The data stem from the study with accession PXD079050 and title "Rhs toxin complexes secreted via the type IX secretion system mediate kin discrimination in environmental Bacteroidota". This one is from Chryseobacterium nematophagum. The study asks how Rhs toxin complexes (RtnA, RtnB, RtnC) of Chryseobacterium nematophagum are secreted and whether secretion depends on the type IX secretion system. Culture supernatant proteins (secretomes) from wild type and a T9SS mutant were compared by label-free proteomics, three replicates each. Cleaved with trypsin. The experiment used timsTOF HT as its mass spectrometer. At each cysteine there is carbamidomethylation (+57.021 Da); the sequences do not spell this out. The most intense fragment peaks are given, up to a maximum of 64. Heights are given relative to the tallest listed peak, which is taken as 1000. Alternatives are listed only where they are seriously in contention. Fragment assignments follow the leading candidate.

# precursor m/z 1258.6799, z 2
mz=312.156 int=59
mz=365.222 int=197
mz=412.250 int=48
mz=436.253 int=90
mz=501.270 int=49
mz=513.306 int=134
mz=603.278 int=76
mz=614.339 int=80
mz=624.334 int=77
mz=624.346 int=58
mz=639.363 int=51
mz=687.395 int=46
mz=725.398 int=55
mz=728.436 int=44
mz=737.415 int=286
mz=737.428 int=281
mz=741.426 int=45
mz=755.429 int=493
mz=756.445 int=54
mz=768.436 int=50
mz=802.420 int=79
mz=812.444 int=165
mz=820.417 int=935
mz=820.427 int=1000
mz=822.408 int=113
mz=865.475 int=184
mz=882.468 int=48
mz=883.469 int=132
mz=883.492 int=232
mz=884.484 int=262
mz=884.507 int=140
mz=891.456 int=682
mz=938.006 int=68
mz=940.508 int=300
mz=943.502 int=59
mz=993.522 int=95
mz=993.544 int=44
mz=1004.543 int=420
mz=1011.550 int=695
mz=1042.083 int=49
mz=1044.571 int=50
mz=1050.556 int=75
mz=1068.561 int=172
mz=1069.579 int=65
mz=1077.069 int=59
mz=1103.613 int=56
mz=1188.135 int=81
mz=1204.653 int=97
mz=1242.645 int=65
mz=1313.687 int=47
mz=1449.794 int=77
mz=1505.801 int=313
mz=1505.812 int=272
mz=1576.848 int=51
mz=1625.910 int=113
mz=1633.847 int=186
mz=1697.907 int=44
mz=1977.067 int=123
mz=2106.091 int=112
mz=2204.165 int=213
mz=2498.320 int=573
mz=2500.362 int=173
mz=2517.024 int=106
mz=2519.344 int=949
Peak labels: 365.222 -> y3 | 436.253 -> y4 | 820.417 -> y8 | 891.456 -> y9 | 1004.543 -> y10 | 1103.613 -> y11 | 1204.653 -> y12 | 1505.801 -> y15 | 1576.848 -> y16 | 1633.847 -> y17 | 938.006 -> y19++ | 2204.165 -> y22 | 412.250 -> b5 | 755.429 -> b8 | 883.492 -> b9 | 940.508 -> b10 | 1011.550 -> b11 | 1068.561 -> b12 | 1625.910 -> b17 | 802.420 -> y8-H2O | 624.334 -> b7-H2O | 737.415 -> b8-H2O | 865.475 -> b9-H2O | 993.544 -> b11-H2O | 1050.556 -> b12-H2O | 603.278 -> internal-PTDAAF
Interpretation: AAGLVETLQGAGPFTVLAPTDAAFAK
Chance of being right: 99%
Chemical formula: C115H182N28O35
Theoretical neutral mass: 2515.3322 Da
Intensity explained: 51%
Measured neutral mass: 2515.345 Da